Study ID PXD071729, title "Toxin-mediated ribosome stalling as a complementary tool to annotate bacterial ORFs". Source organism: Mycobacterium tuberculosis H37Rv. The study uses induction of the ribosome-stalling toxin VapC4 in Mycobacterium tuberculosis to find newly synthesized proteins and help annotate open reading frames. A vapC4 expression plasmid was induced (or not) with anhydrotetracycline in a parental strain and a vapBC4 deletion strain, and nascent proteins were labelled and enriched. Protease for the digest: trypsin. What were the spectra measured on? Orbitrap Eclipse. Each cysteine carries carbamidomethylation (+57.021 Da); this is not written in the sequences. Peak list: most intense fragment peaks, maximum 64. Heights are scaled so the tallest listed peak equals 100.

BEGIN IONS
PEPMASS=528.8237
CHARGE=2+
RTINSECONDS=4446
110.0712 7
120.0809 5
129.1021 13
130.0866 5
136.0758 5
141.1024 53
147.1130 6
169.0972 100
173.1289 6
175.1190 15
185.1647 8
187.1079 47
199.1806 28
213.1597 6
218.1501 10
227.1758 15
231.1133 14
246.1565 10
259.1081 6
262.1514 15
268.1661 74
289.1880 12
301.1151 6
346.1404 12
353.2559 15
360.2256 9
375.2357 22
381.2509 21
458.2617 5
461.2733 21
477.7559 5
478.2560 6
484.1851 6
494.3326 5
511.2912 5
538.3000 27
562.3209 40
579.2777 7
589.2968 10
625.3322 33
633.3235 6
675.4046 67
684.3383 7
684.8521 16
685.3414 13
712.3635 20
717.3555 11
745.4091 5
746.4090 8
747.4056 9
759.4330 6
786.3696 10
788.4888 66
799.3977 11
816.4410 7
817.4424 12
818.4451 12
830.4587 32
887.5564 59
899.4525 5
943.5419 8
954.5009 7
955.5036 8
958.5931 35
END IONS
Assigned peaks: 830.4587 y(8)+, 199.1806 a(2)+, 461.2733 y(4)+, 227.1758 b(2)+, 129.1021 y(1)-H2O+, 943.5419 y(9)+, 147.1130 y(1)+, 759.4330 y(7)+, 130.0866 y(1)-NH3+
Hits:
1. LLANAISNLK, 0.90
Mods: none | Molecular formula: C47H85N13O14 | Calculated mass: 1055.6339 Da | Mass error: -1.0 ppm | Share of listed intensity explained: 12% | Bond coverage: 5 of 9 | Protein: ATP-dependent DNA helicase UvrD1 (uvrD1, P9WMQ1) | Protein positions: 155-164 | Species: Mycobacterium tuberculosis | Neutral mass: 1055.633 Da